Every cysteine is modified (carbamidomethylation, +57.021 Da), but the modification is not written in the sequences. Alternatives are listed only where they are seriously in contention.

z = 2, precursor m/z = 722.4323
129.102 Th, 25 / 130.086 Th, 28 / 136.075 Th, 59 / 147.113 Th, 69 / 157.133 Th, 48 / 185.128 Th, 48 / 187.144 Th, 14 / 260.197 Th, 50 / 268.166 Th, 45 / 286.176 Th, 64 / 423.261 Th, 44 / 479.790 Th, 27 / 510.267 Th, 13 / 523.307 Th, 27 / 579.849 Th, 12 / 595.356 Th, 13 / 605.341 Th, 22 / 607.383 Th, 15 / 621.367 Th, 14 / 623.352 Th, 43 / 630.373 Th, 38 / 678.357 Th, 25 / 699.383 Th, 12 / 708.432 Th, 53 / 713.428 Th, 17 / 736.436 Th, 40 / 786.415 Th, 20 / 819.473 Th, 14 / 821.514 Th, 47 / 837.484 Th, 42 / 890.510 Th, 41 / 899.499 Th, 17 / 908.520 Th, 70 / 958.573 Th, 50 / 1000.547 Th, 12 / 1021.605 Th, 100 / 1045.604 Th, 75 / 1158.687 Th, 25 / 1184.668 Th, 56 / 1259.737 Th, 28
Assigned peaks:
ion	m/z
y1-H2O	129.10
y1-NH3	130.09
imm. Y	136.08
y1	147.11
a2	157.13
b2	185.13
y2	260.20
b3-H2O	268.17
b3	286.18
y3	423.26
y8 2+	479.79
y9 2+	523.31
y10 2+	579.85
a6	595.36
b6-H2O	605.34
y5	607.38
y11-H2O 2+	621.37
b6	623.35
y11 2+	630.37
y6	708.43
precursor-H2O 2+	713.43
b7	736.44
b8-H2O	819.47
y7	821.51
b8	837.48
b9-H2O	890.51
b9	908.52
y8	958.57
b10	1021.61
y9	1045.60
y10	1158.69
b11	1184.67
y11	1259.74
Best candidate: ALTLSHLTAIYIK (0.99)
Molecular formula: C68H114N16O18; Calculated monoisotopic mass: 1442.8497 Da; Cleavages seen: 11 of 12; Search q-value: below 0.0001; Neutral mass: 1442.850 Da; Residues whose order the peaks leave open: A1-L2

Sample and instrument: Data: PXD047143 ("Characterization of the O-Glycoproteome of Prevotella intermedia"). The sample comes from Prevotella intermedia ATCC 25611 = DSM 20706. Recorded for this sample: strain: ATCC 25611. Protease: trypsin. Instrument | Orbitrap Fusion Lumos.